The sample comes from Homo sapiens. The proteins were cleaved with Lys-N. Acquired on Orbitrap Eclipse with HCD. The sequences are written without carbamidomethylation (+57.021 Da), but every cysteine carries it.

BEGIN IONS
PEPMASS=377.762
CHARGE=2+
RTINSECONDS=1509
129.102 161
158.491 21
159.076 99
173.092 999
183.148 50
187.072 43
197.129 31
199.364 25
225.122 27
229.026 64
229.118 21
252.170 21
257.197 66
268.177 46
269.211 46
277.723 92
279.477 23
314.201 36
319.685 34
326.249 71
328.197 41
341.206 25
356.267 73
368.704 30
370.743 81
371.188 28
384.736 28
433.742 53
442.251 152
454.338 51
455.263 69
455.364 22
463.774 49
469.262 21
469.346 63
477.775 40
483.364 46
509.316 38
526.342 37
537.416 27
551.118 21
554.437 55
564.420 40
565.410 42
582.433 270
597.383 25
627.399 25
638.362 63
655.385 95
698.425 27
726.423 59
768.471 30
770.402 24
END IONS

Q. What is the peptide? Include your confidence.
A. KKLLVPG
ID confidence: 85%

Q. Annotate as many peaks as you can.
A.
- y2, 173.09
- b2, 257.20
- b4, 483.36
- b5, 582.43
- b5-H2O, 564.42
- b5-NH3, 565.41
- a5, 554.44
- int KLLV, 454.34

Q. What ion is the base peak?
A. The ion y2 accounts for m/z 173.092: the last 2 residues (PG), charge 1+.

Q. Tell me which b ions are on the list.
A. b2, b4 and b5.

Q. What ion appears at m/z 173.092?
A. At m/z 173.092 the ion is y2, which denotes the last 2 residues (PG), charge 1+.